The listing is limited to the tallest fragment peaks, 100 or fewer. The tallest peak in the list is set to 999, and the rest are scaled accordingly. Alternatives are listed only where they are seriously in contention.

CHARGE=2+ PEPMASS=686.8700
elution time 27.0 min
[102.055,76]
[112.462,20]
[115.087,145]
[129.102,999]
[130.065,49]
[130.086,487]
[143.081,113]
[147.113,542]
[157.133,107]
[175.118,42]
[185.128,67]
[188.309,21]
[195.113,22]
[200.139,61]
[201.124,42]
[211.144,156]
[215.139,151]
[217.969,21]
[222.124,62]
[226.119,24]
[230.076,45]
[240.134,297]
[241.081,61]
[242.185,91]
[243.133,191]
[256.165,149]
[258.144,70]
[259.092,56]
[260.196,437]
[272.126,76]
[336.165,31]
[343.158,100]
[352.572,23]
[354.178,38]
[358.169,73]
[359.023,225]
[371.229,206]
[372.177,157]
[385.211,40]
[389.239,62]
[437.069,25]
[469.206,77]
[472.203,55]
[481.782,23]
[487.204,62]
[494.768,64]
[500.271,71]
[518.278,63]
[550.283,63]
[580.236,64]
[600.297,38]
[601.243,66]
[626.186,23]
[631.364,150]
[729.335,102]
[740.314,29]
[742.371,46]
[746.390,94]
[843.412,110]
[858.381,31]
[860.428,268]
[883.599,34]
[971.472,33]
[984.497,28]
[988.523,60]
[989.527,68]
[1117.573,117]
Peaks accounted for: 147.113 [y1] | 260.196 [y2] | 389.239 [y3] | 518.278 [y4] | 631.364 [y5] | 746.390 [y6] | 860.428 [y7] | 988.523 [y8] | 494.768 [y8²⁺] | 1117.573 [y9] | 143.081 [b2] | 256.165 [b3] | 385.211 [b4] | 742.371 [b7] | 984.497 [b9] | 129.102 [y1-H2O] | 130.086 [y1-NH3] | 242.185 [y2-H2O] | 371.229 [y3-H2O] | 500.271 [y4-H2O] | 843.412 [y7-NH3] | 550.283 [y9-H2O²⁺] | 115.087 [a2] | 157.133 [int AI-CO] | 185.128 [int AI] | 215.139 [int IE-CO] | 230.076 [int ND] | 240.134 [int EK-H2O] | 241.081 [int EE-H2O] | 243.133 [int IE] | 258.144 [int EK] | 259.092 [int EE] | 343.158 [int NDL] | 358.169 [int KND] | 372.177 [int LEE] | 472.203 [int NDLE] | 487.204 [int DLEE] | 102.055 [immonium E] | 989.527 [y8+i]
Potential peptides:
1. AAIEKNDLEEIK: confident
Chemical formula: C59H101N15O22 | Theoretical neutral mass: 1371.7246 Da | Matched intensity: 81% | From protein: Chaperone protein DnaK (dnaK, P05646) | Protein positions: 544-555

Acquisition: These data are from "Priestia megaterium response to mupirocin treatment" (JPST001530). Origin (species): Priestia megaterium NBRC 15308 = ATCC 14581. Experimental condition: strain: NBRC 15308 (ATCC 14581). Digestion protease: trypsin. Analysis was carried out on Q Exactive.